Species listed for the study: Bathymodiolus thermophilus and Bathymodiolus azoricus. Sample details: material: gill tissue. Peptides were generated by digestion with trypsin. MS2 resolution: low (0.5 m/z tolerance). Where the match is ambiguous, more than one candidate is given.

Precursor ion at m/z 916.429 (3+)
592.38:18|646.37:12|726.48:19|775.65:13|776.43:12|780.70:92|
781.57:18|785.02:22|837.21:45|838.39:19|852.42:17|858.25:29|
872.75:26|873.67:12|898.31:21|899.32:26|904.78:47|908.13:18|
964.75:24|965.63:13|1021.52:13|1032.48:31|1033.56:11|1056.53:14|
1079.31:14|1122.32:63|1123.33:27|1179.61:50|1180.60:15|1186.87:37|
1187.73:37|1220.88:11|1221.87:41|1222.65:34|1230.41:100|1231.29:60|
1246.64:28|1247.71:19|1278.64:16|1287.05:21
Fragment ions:
646.37,y6 or b6
726.48,b14-H2O++
785.02,b15++
858.25,b16++
964.75,b18++
1032.48,y10
1033.56,y10 isotope
1179.61,y11
1180.60,y11 isotope
1221.87,b23++
1278.64,y12
Rank 1: SELANMESNSGTTFVFDPSSLDIGTK
Probability correct: 60%
Competing matches: n/a
Precursor neutral mass: 2746.265 Da